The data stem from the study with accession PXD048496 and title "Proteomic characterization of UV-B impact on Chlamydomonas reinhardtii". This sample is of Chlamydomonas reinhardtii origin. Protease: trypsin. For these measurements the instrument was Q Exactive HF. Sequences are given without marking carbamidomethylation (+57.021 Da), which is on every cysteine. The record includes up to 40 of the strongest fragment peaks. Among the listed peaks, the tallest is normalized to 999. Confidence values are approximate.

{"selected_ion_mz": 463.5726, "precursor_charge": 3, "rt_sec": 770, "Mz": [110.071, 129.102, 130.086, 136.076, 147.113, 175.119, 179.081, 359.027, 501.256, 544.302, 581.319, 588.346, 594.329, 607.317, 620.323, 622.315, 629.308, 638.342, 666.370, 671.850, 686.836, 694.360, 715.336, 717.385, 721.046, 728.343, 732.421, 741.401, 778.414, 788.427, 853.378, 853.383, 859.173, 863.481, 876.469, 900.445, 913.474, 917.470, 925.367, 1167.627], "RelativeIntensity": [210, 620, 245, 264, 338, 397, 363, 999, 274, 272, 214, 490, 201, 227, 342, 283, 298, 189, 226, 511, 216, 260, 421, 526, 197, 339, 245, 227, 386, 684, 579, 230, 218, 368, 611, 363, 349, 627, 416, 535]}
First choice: ETAGIEAEDVAKR (prob. 90%)
Modified residues: none | Mass error: +1.2 ppm | Explained intensity: 21% | Bonds covered: 5 of 12 | Organism: Chlamydomonas reinhardtii | Observed mass: 1387.696 Da | Residues whose order the peaks leave open: E1-I5, D9-K12
Explained peaks: 175.119 (y1), 588.346 (y5), 717.385 (y6), 788.427 (y7), 917.470 (y8), 900.445 (y8-NH3)